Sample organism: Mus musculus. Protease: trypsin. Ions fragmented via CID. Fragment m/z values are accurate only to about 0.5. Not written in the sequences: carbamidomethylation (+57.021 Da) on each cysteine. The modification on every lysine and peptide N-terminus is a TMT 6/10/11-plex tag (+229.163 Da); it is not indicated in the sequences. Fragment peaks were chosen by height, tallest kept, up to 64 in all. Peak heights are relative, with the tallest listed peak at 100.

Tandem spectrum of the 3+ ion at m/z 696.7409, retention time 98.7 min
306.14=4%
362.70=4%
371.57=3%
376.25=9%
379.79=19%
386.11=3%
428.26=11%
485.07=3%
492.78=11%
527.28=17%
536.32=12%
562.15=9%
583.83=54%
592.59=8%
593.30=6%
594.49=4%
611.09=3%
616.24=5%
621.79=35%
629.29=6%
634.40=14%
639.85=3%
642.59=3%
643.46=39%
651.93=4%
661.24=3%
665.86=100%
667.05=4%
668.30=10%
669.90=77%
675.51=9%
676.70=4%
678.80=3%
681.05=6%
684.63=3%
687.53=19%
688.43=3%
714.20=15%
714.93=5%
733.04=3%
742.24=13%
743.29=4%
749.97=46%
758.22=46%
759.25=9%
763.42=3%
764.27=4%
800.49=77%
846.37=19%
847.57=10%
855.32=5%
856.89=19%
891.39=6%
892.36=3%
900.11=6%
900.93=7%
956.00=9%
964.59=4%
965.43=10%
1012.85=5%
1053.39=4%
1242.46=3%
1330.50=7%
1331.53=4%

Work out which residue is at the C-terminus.
Residue: lysine (K).

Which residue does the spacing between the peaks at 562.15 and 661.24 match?
The gap amounts to 99.09; the matching residue is valine (V) at residue mass 99.07.

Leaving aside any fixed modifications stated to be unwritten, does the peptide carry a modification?
No.

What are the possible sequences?
YLNILPCQVPVWK
Match confidence: secure

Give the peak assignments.
* 376.25 = y1+
* 562.15 = y2+
* 661.24 = y3+
* 758.22 = y4+
* 379.79 = y4++
* 1242.46 = y8+
* 621.79 = y8++
* 846.37 = b5+
* 616.24 = b8++
* 1330.50 = b9+
* 665.86 = b9++
* 714.20 = b10++
* 856.89 = b12++
* 643.46 = y3-H2O+
* 759.25 = y4+ M+1
* 1331.53 = b9+ M+1

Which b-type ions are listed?
b5, b8, b9, b10 and b12.

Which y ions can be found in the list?
y1, y2, y3, y4 and y8.

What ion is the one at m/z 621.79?
The peak at m/z 621.79 comes from y8++, that is, the last 8 residues (PCQVPVWK), charge 2+.